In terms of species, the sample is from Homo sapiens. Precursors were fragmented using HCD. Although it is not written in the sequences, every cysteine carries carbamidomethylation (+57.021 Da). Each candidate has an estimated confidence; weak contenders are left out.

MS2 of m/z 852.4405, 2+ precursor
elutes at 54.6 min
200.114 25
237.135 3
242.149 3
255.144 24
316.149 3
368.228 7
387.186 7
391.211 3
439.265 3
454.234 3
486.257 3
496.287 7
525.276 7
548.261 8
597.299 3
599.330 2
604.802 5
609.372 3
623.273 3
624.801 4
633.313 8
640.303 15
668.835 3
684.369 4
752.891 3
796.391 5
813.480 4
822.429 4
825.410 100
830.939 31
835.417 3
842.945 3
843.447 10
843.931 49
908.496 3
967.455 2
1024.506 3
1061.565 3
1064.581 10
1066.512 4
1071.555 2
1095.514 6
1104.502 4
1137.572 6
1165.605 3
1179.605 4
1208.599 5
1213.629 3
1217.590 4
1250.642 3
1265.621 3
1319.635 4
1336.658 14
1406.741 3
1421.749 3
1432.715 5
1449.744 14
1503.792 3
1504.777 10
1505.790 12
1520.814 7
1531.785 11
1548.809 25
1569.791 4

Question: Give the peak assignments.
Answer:
y2 +VH: 255.144
y3 +L: 368.228
y4 +A: 439.265
y5 +G: 496.287
y6 +L: 609.372
y9 +GNQ: 908.496
y11 +GV: 1064.581
y12 +D: 1179.605
y15 +PLD: 1504.777
y15++: 752.891
b1 +(carb)-R: 200.114
b4 +PLD: 525.276
b5 +D: 640.303
b7 +GV: 796.391
b9 +GN: 967.455
b10 +Q: 1095.514
b10++: 548.261
b11 +L: 1208.599
b11++: 604.802
b12 +G: 1265.621
b12++: 633.313
b13 +A: 1336.658
b13++: 668.835
b14 +L: 1449.744
b15 +V: 1548.809
y2-H2O: 237.135
b5-NH3: 623.273
b12-NH3++: 624.801
b13-NH3: 1319.635
b14-NH3: 1432.715
b15-NH3: 1531.785
a14: 1421.749
a15: 1520.814
parent-NH3++: 843.931
internal-QL: 242.149
y15 13C: 1505.790

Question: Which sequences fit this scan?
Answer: (carb)-RPLDDGVGNQLGALVH, 99%

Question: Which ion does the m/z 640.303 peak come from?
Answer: At m/z 640.303 the ion is b5, which denotes the first 5 residues (RPLDD), charge 1+.

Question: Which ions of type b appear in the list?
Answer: b1, b4, b5, b7, b9, b10, b11, b12, b13, b14 and b15.

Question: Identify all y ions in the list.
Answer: y2, y3, y4, y5, y6, y9, y11, y12 and y15.